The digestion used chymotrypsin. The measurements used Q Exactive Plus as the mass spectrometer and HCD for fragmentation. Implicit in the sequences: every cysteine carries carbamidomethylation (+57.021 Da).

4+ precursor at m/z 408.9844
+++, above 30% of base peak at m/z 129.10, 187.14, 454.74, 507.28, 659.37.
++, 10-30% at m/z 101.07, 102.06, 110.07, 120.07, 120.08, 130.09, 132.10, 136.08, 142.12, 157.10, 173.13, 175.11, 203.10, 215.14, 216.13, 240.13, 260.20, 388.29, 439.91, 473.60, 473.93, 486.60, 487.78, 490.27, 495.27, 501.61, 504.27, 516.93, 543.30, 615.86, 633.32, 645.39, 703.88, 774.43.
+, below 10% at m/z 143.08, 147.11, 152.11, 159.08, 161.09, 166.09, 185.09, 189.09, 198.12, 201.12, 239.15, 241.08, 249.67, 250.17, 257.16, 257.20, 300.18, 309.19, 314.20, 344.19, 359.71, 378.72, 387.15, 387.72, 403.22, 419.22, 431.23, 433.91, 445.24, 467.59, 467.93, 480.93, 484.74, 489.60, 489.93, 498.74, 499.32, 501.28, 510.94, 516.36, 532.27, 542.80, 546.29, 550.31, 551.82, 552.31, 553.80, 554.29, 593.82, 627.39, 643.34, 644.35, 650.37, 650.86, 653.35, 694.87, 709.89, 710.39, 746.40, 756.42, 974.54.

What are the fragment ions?
659.37 [b6+] | 187.14 [a2+] | 507.28 [y13+++] | 774.43 [y6+] | 102.06 [imm E] | 260.20 [y2+] | 473.60 [y12+++] | 215.14 [b2+] | 615.86 [y10++] | 132.10 [y1+] | 645.39 [y5+] | 543.30 [y9-NH3++] | 439.91 [y11+++] | 388.29 [y3+] | 501.61 [b13+++ isotope] | 101.07 [imm Q] | 487.78 [y8++] | 710.39 [y12++ isotope] | 378.72 [y6-H2O++] | 709.89 [y12++] | 756.42 [y6-H2O+] | 314.20 [y5-H2O++] | 344.19 [int SKQ] | 974.54 [y8+] | 627.39 [y5-H2O+] | 650.86 [y11-NH3++] | 501.28 [b13+++] | 650.37 [y11-H2O++] | 499.32 [y4-NH3+] | 746.40 [b7+] | 542.80 [y9-H2O++] | 250.17 [y4-NH3++] | 445.24 [int TSKQ] | 387.72 [y6++] | 403.22 [b4+] | 387.15 [int EEQ]

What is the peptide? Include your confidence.
1. ITTSKQSLEEQKKL: 99%

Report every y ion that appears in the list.
y1, y2, y3, y5, y6, y8, y10, y11, y12 and y13.

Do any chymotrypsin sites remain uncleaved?
n = 1; after L8.